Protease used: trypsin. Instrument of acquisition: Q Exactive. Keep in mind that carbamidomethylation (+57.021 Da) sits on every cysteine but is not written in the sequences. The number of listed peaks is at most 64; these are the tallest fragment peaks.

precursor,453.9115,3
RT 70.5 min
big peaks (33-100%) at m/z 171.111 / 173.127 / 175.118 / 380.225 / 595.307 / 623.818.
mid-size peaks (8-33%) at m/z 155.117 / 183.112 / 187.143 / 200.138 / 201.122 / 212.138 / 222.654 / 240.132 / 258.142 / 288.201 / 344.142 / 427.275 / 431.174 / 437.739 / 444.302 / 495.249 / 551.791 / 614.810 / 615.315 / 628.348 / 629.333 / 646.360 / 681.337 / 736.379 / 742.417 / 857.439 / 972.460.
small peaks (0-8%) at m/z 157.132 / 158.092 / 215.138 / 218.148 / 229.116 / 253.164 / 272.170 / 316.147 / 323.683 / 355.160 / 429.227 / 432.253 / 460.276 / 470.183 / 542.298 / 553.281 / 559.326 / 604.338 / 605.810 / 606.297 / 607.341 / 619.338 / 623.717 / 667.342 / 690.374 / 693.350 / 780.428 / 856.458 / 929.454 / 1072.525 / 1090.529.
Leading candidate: ISGDLDLSALEAR - 0.90
Mods: none | Calculated mass: 1358.7042 Da | Share of listed intensity explained: 55% | Order not fixed by the main ion series: D4-L5, A9-A12
Fragment annotation:
y1-NH3	158.092
a2	173.127
y1	175.118
b2-H2O	183.112
b2	201.122
b3-H2O	240.132
b3	258.142
y6²⁺	323.683
b4-H2O	355.160
y7²⁺	380.225
y8-NH3²⁺	429.227
y8²⁺	437.739
y5-NH3	542.298
y10²⁺	551.791
y5	559.326
y12-H2O²⁺	614.810
y12-NH3²⁺	615.315
y12²⁺	623.818
y6-H2O	628.348
y6-NH3	629.333
y6	646.360
y7-NH3	742.417
y8-H2O	856.458
y8-NH3	857.439